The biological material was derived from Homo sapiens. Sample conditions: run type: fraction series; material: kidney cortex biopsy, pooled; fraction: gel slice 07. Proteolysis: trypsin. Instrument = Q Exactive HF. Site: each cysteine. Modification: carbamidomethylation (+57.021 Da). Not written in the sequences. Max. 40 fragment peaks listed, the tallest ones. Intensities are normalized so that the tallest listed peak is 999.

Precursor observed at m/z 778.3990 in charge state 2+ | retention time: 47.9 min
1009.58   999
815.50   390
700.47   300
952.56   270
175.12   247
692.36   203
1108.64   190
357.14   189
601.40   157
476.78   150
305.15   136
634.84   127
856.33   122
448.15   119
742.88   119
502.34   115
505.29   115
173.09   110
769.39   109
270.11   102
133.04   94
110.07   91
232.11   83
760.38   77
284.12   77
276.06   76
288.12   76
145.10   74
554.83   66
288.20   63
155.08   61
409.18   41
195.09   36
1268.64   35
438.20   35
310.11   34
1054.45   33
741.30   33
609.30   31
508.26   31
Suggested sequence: ATDCVGHDVVTLLR
Certainty: firm
Alternatives: none
Mods: only the fixed ones; Precursor error: +0.7 ppm; Bonds covered: 12 of 13; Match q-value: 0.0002; Protein match: Hexokinase-1 (HK1, P19367); Protein's organism: Homo sapiens; Neutral mass: 1554.783 Da; Order not fixed by the main ion series: T11-L12
Marked peaks:
imm. H 110.07
imm. C(cam) 133.04
a(2) 145.10
b(2)-H2O 155.08
b(2) 173.09
y(1) 175.12
internal-GH 195.09
b(3)-H2O 270.11
internal-DC 276.06
b(3) 288.12
y(2) 288.20
internal-GHD 310.11
internal-VGHD 409.18
b(4) 448.15
y(8)^2 476.78
y(4) 502.34
y(9)^2 505.29
y(10)^2 554.83
y(5) 601.40
y(11)^2 634.84
y(12)^2 692.36
y(6) 700.47
b(7) 741.30
y(13)^2 742.88
precursor-H2O^2 769.39
y(7) 815.50
b(8) 856.33
y(8) 952.56
y(9) 1009.58
b(10) 1054.45
y(10) 1108.64